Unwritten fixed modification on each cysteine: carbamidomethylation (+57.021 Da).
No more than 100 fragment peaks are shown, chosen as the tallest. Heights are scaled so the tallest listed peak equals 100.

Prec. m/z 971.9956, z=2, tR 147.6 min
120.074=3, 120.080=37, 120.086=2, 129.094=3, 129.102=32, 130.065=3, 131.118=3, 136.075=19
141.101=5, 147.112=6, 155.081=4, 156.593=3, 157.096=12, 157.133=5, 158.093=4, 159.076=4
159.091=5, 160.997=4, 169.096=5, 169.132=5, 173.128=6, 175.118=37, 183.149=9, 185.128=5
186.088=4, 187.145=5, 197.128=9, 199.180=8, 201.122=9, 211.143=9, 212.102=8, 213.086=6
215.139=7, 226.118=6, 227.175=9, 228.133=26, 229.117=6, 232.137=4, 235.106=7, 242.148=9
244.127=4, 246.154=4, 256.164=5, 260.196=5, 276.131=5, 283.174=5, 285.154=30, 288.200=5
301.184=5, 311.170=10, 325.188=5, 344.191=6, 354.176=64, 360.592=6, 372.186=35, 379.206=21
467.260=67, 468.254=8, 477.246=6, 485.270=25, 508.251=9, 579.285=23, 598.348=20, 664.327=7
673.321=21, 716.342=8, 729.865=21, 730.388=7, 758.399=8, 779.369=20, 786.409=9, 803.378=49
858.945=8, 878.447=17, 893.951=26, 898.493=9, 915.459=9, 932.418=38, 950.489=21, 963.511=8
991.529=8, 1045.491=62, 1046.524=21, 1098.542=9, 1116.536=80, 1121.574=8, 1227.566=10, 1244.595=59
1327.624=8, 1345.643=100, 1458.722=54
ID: (+43.01)-LAGSLLTQALESHAEGFR, probability 0.99
Mods: carbamylation on the N-terminus; Chemical formula: C84H135N25O28; Calculated monoisotopic mass: 1941.9908 Da; Error: -7.3 ppm; Explained intensity: 74%; Bonds covered: 16 of 17; Source protein: Mannosyl-oligosaccharide glucosidase (MOGS, Q13724); Residues: 352-369; Taxon: Homo sapiens; Neutral mass: 1941.977 Da
Fragment ions:
ion	m/z
y1	175.118
y3	379.206
y4	508.251
y5	579.285
y6	716.342
y7	803.378
y8	932.418
y9	1045.491
y10	1116.536
y11	1244.595
y12	1345.643
y12(2+)	673.321
y13	1458.722
y13(2+)	729.865
y14(2+)	786.409
y17(2+)	893.951
b1	157.096
b2	228.133
b3	285.154
b4	372.186
b5	485.270
b6	598.348
b9	898.493
y1-NH3	158.093
y11-NH3	1227.566
y12-H2O	1327.624
b4-H2O	354.176
b5-H2O	467.260
a1	129.102
a4	344.191
int(AL-CO)	157.133
int(SL-CO)	173.128
int(AL)	185.128
int(LT-CO)	187.145
int(LT-H2O)	197.128
int(LL-CO)	199.180
int(SL)	201.122
int(LT)	215.139
int(LL)	227.175
Imm-F	120.080

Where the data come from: The sample derives from Homo sapiens. Proteolysis: trypsin. Fragmented by HCD.